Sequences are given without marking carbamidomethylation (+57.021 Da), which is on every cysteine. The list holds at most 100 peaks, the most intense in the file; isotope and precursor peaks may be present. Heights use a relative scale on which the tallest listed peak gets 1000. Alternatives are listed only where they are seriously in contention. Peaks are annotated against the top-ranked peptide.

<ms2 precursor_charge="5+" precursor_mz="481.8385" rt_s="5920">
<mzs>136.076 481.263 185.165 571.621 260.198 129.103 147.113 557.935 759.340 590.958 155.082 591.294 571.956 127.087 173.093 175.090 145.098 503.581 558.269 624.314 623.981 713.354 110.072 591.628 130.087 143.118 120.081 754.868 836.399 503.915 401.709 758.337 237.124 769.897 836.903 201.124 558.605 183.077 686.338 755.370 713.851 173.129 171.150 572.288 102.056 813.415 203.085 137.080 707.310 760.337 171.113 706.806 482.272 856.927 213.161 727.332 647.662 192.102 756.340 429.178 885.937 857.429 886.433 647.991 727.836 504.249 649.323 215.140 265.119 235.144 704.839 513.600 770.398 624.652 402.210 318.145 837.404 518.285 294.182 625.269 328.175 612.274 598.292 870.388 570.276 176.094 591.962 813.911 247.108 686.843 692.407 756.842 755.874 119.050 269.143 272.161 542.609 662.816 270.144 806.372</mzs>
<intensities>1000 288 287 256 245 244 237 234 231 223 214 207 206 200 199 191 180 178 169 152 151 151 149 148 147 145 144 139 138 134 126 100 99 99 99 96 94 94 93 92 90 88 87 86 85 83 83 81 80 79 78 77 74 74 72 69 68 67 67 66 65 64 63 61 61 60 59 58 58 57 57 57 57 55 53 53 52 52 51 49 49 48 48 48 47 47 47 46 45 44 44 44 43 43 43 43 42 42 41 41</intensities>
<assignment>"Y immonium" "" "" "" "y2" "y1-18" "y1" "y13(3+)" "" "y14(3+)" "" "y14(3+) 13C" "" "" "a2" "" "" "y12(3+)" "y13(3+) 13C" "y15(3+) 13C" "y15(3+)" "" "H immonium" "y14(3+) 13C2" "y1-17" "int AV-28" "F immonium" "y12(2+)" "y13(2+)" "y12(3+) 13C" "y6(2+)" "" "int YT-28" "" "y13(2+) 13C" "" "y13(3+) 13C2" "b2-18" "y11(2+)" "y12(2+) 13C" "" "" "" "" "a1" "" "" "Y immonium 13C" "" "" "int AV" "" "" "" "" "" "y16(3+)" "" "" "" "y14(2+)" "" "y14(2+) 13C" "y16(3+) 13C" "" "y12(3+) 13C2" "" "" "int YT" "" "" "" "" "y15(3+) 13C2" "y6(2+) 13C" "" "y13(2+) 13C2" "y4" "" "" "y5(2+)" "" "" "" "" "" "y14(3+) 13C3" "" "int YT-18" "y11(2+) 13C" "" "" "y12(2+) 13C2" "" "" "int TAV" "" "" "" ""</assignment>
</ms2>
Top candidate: EAYTAVVYHNRSPDFHEEIK
Est. probability: 99%
Modified residues: none; Chemical formula: C108H157N29O34; Error: +4.7 ppm; From protein: Dedicator of cytokinesis protein 7 (DOCK7, Q96N67); Location: 614-633; Neutral mass: 2404.156 Da

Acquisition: The sample analysed here came from Homo sapiens. Conditions of this sample: material: colorectal tissue, microdissected cells (FFPE); clinical group: adenoma. Enzymatic digestion was performed using trypsin. Spectra were acquired by HCD fragmentation.